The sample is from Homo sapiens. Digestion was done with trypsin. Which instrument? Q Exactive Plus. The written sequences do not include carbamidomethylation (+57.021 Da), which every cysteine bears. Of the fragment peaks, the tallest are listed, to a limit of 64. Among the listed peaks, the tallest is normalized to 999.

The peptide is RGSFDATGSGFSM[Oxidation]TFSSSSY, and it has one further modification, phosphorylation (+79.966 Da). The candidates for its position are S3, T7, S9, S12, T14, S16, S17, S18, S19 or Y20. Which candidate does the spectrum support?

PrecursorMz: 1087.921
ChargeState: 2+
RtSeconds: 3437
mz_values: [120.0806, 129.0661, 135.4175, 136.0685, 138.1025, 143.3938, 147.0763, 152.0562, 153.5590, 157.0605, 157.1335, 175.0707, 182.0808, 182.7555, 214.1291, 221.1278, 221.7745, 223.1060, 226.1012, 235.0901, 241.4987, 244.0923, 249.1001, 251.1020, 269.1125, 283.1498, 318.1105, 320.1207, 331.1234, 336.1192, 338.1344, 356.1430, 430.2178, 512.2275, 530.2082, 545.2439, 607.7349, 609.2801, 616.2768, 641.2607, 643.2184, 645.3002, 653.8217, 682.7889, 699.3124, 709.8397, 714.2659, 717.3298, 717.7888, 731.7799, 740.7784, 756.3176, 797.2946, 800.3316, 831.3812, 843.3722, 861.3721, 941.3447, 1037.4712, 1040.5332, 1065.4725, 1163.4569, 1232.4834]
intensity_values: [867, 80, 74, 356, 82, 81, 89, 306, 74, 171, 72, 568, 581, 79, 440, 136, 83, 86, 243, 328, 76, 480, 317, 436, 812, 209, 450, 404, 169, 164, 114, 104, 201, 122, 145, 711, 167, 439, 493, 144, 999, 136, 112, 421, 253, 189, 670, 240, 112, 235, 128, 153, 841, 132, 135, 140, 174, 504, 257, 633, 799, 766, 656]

Agreement with b5 at 643.2184 and b6 at 714.2659 is found for S3 but not for T7. Putting the modification on S3 matches b5 at 643.2184 and b6 at 714.2659; putting it on S9 does not. b5 at 643.2184, b6 at 714.2659 and b11 at 1163.4569 will fit S3 but will not fit S12. It is on S3, making the peptide RGS[Phospho]FDATGSGFSM[Oxidation]TFSSSSY.

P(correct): 99%
Marked peaks: 120.08 -> F immonium; 147.08 -> int. SS-CO; 157.06 -> int. SS-H2O; 175.07 -> int. SS; 182.08 -> y1; 214.13 -> b2; 251.10 -> y2-H2O; 269.11 -> y2; 283.15 -> b3-H3PO4; 318.11 -> int. SM[Oxidation]T-H2O; 336.12 -> int. SM[Oxidation]T; 338.13 -> y3-H2O; 356.14 -> y3; 430.22 -> b4-H3PO4; 530.21 -> y5; 545.24 -> b5-H3PO4; 616.28 -> b6-H3PO4; 643.22 -> b5; 714.27 -> b6; 717.33 -> b7-H3PO4; 740.78 -> b14-H2O++; 797.29 -> b7-H2O; 861.37 -> b9-H3PO4; 941.34 -> b9-H2O; 1065.47 -> b11-H3PO4; 1163.46 -> b11; 1232.48 -> b12-H2O